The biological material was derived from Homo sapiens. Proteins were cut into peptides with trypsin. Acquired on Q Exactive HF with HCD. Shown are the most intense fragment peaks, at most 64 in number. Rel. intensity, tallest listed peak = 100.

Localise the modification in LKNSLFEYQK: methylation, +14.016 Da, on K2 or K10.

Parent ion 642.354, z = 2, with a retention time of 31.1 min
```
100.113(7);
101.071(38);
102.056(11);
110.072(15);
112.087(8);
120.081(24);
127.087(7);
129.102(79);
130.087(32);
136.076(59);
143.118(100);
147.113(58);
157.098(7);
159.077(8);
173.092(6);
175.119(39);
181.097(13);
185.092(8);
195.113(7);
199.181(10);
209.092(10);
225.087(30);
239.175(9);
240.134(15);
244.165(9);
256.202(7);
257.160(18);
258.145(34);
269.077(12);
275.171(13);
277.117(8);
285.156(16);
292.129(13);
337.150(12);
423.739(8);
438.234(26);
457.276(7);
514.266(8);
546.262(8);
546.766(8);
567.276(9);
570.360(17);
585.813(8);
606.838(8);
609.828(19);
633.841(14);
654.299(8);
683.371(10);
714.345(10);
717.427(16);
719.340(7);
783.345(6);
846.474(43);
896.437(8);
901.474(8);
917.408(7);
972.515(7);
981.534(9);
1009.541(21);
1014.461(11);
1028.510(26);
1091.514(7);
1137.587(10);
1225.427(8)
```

Looking at y1 at 147.113, y3 at 438.234 and b7 at 846.474, the match is with K2, not with K10. K2 is the site: LK[+14.0157]NSLFEYQK.

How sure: 0.90
Peak assignments:
- 129.10: y1-H2O
- 136.08: imm Y
- 147.11: y1
- 846.47: b7
- 101.07: imm Q
- 258.15: y2-NH3
- 130.09: y1-NH3
- 438.23: y3
- 1028.51: y8
- 120.08: imm F
- 1009.54: b8
- 257.16: y2-H2O
- 570.36: b5
- 717.43: b6
- 633.84: parent-NH3^2+
- 275.17: y2
- 292.13: internal YQ
- 102.06: imm E
- 1137.59: b9
- 714.35: y5
- 239.18: b2-NH3
- 567.28: y4
- 981.53: a8
- 585.81: y9^2+
- 277.12: internal FE
- 423.74: b7^2+
- 256.20: b2
- 457.28: b4